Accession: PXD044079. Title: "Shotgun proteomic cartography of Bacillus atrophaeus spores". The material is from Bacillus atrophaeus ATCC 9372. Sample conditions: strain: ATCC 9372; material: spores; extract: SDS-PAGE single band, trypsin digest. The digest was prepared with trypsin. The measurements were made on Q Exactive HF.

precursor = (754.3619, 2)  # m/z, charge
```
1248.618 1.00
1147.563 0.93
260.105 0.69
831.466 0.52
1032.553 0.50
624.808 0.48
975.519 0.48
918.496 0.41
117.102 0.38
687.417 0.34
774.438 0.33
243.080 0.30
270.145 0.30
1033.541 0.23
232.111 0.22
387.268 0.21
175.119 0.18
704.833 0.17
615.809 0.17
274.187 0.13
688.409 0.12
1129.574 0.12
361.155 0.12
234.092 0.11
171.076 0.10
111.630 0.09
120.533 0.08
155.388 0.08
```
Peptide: VC[Carbamidomethyl]TN[Deamidated]GGSGSGGSVIVR - secure
Formula: C59H102N20O24S; Monoisotopic mass: 1506.7097 Da; Explained intensity: 80%; Cleavages seen: 12 of 15; Source protein: YkzH (BATR1942_03695, A0ABM5LV36); Taxon: Bacillus atrophaeus; Measured neutral mass: 1506.709 Da
Assignments: y1 = 175.119; a2 = 232.111; b2 = 260.105; y2 = 274.187; b3 = 361.155; y3 = 387.268; y14-H2O++ = 615.809; y14++ = 624.808; y7 = 687.417; y15++ = 704.833; y8 = 774.438; y9 = 831.466; y10 = 918.496; y11 = 975.519; y12 = 1032.553; y13-H2O = 1129.574; y13 = 1147.563; y14 = 1248.618